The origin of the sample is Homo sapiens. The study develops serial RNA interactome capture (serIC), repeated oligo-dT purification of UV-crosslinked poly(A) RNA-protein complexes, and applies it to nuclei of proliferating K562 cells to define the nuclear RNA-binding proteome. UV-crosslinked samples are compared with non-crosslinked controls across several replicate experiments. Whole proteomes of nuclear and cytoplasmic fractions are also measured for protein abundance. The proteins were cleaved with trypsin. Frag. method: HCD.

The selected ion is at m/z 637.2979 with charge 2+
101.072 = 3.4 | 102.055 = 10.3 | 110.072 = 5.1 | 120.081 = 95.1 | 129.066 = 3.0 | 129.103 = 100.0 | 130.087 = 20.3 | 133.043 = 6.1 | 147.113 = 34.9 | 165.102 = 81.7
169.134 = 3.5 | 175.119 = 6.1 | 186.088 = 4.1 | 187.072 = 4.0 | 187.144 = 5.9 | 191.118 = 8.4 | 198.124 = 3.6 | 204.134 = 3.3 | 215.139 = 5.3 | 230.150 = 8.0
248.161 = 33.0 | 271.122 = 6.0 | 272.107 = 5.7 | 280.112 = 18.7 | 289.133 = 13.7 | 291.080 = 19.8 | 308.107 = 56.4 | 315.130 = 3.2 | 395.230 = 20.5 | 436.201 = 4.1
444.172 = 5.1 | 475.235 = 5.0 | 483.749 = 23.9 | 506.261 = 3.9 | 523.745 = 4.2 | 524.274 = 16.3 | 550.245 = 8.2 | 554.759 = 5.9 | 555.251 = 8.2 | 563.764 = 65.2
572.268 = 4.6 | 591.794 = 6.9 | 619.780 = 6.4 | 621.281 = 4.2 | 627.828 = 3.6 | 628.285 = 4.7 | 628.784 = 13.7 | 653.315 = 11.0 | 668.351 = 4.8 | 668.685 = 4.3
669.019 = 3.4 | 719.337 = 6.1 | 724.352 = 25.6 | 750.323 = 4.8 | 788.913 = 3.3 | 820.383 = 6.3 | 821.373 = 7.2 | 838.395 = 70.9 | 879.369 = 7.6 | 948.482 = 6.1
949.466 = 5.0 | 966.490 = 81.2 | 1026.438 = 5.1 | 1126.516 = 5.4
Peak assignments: 147.113 (y1 +K); 248.161 (y2 +T); 395.230 (y3 +F); 524.274 (y4 +E); 653.315 (y5 +E); 724.352 (y6 +A); 838.395 (y7 +N); 966.490 (y8 +K); 483.749 (y8²⁺); 1126.516 (y9 +C[Carbamidomethyl]); 563.764 (y9²⁺); 308.107 (b2 +FC[Carbamidomethyl]); 436.201 (b3 +K); 550.245 (b4 +N); 621.281 (b5 +A); 750.323 (b6 +E); 879.369 (b7 +E); 1026.438 (b8 +F); 129.103 (y1-H2O); 130.087 (y1-NH3); 230.150 (y2-H2O); 506.261 (y4-H2O); 820.383 (y7-H2O); 821.373 (y7-NH3); 948.482 (y8-H2O); 949.466 (y8-NH3); 475.235 (y8-NH3²⁺); 554.759 (y9-H2O²⁺); 555.251 (y9-NH3²⁺); 280.112 (a2); 628.784 (precursor-NH3²⁺); 186.088 (int. NA); 289.133 (int. C[Carbamidomethyl]K); 315.130 (int. NAE); 444.172 (int. NAEE); 102.055 (immonium E); 120.081 (immonium F); 133.043 (immonium C(cam))
Peptide call: FC[Carbamidomethyl]KNAEEFTK
Estimated probability: 0.99
Modified residues: carbamidomethylation on C2
Elemental formula: C56H84N14O18S
Monoisotopic mass: 1272.5809 Da
Order taken from the database: none